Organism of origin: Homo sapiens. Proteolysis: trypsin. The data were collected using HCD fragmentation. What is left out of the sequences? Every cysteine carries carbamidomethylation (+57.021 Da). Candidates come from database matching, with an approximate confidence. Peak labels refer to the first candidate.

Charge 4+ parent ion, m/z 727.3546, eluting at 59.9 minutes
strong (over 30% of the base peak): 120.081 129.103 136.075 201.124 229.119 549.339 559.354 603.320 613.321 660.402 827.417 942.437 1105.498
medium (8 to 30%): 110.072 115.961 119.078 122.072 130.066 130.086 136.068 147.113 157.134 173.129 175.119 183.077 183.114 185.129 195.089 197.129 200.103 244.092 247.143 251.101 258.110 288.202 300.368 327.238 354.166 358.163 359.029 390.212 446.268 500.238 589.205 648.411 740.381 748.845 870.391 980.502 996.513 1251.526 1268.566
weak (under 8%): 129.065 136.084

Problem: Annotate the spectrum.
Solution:
- y1 +R, 175.12
- y3 +NT, 390.21
- y5 +NV, 603.32
- y6 +H, 740.38
- y7 +S, 827.42
- y8 +D, 942.44
- y9 +Y, 1105.50
- y10 +Y, 1268.57
- y12++ +LD, 748.85
- y14++ +NE, 870.39
- b2 +VE, 229.12
- b3 +Q(+0.98), 358.16
- b6 +IAA, 613.32
- y10-NH3, 1251.53
- a2, 201.12
- IA-CO internal, 157.13
- IA internal, 185.13
- AQ internal, 200.10
- NE internal, 244.09
- QE internal, 258.11
- imm. H, 110.07
- imm. Y, 136.08

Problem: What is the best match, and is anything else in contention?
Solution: VEQ(+0.98)IAAIAQELNELDYYDSHNVNTR (85%); VEQIAAIAQELNELDYYDSHNVNTR via the M+1 peak (15%)

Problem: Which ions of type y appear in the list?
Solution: y1, y3, y5, y6, y7, y8, y9, y10, y12 and y14.

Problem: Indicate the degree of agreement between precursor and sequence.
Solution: +5.6 ppm, based on a calculated m/z of 727.3505.

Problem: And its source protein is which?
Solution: Alpha-actinin-4 (ACTN4, O43707), residues 470 to 494.